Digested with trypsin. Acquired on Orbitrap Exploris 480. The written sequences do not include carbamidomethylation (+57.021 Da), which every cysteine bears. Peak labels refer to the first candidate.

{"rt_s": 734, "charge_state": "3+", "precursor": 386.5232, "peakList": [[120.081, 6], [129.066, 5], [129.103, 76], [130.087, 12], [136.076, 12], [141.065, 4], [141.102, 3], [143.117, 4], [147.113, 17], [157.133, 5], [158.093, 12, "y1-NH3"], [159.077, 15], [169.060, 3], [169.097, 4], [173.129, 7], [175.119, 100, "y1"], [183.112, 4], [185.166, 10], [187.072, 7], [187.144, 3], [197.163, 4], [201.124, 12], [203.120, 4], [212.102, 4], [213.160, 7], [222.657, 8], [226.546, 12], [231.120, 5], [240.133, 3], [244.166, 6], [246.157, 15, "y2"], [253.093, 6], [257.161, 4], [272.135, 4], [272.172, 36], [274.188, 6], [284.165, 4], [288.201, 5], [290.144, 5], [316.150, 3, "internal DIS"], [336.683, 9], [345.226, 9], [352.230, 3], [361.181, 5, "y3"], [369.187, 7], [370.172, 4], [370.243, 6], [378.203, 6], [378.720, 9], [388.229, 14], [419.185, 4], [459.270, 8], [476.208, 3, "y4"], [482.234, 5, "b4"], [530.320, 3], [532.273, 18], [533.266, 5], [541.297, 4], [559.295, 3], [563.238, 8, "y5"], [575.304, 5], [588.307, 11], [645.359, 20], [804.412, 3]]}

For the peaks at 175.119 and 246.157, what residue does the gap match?
Gap 71.038: alanine (A), residue mass 71.037.

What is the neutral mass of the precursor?
Computed: 1156.548 Da. Method: (m/z − 1.00728) × 3.

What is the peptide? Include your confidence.
* TKHDISDDAR	99%

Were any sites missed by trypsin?
1 found, after K2.

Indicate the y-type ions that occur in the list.
y1, y2, y3, y4 and y5.